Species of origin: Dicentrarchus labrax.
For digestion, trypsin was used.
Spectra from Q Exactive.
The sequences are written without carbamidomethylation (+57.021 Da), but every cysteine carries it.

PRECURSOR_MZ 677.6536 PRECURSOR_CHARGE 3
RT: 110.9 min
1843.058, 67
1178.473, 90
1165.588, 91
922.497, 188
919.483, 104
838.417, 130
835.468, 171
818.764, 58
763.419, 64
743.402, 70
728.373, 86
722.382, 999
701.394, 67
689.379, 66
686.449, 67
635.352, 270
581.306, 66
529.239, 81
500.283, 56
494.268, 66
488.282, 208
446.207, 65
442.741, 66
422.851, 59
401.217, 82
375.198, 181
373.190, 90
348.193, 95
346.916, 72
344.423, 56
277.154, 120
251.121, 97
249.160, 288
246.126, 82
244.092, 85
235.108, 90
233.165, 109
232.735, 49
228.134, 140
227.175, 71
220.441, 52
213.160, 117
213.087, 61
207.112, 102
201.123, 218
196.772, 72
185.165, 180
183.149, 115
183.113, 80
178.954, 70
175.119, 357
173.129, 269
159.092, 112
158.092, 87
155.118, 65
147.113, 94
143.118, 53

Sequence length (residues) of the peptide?
Number of residues: 19.

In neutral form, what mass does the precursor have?
Applying (m/z − 1.00728) × 3 yields 2029.939 Da.

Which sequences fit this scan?
YIGTEGGGMDQSISFLAER, very high

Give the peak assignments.
158.092: y1-NH3; 173.129: internal SI-CO; 175.119: y1; 183.113: internal SI-H2O; 201.123: internal SI; 207.112: internal SF-CO; 235.108: internal SF; 244.092: internal DQ; 249.160: a2; 277.154: b2; 348.193: internal ISF; 375.198: y3; 488.282: y4; 635.352: y5; 722.382: y6; 835.468: y7; 922.497: y8; 1165.588: y10; 1178.473: b12-H2O

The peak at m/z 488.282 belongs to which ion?
mz=488.282; ion=y4; description=the last 4 residues (LAER), charge 1+

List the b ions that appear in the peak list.
b2.